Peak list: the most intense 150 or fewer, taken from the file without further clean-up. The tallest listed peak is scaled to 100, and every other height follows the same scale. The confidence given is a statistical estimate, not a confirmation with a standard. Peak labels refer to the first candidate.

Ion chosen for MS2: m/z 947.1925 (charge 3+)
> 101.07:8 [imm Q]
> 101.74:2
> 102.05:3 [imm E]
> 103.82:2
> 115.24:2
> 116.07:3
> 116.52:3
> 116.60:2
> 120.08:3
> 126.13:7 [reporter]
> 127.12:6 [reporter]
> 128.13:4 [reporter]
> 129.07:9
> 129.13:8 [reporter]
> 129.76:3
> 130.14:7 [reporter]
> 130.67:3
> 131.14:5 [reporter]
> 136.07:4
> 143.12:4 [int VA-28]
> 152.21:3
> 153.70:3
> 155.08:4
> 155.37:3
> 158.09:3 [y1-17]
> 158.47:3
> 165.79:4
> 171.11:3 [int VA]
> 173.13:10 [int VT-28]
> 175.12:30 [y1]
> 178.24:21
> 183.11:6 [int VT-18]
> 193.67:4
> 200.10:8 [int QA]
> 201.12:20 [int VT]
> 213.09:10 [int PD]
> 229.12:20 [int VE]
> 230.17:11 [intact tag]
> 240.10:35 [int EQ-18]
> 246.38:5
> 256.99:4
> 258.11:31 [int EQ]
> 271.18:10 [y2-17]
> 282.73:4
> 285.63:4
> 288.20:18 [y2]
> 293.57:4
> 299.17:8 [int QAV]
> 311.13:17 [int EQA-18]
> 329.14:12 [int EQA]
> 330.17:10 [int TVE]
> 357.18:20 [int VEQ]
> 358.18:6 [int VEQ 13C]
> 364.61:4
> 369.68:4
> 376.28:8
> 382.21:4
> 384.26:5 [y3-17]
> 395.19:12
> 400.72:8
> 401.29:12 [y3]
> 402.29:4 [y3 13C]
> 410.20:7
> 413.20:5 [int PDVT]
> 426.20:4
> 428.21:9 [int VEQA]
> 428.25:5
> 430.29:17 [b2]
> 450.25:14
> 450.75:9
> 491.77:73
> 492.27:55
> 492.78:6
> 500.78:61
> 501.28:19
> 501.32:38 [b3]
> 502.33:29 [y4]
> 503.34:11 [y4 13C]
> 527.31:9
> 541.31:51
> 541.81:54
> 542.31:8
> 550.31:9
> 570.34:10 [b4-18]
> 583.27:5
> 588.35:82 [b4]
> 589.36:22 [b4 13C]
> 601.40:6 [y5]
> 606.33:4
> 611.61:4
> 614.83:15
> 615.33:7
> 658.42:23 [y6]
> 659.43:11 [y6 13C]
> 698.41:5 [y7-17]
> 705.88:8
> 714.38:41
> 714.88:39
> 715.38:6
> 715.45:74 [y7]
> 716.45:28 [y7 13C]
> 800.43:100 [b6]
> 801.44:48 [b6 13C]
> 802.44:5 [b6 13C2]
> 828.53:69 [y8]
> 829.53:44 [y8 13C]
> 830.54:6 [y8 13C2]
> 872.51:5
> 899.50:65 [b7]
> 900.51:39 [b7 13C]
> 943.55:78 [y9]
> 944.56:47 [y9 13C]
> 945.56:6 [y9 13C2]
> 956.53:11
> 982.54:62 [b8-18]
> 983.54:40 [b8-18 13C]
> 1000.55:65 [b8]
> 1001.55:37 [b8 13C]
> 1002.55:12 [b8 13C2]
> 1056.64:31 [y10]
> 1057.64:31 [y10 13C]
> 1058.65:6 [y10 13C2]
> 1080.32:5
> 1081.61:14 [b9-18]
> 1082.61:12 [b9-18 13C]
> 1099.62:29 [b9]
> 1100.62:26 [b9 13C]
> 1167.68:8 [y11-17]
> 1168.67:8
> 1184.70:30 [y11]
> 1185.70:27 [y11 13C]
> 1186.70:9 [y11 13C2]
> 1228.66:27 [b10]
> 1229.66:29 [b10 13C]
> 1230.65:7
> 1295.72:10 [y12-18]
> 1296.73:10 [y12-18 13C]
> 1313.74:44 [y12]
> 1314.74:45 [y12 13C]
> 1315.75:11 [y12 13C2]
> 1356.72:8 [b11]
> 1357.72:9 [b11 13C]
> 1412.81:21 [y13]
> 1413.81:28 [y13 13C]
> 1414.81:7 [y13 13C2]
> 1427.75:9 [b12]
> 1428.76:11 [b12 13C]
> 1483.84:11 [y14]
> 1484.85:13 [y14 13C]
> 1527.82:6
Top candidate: [+229.1629]-TVASPDVTVEQAVEQIDIGGVTLLR - 99%
Mods: a TMT 6/10/11-plex tag on the N-terminus; Molecular formula: C121[13C]4H212N31[15N]O42; Intensity explained: 74%; Protein's organism: Felis catus; Observed mass: 2838.556 Da

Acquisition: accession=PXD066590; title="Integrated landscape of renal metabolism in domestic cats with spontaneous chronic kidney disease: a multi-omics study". The sample was obtained from Felis catus. The sample: material: kidney cortex. Protein cleavage by trypsin. MS/MS acquired on Orbitrap Fusion Lumos.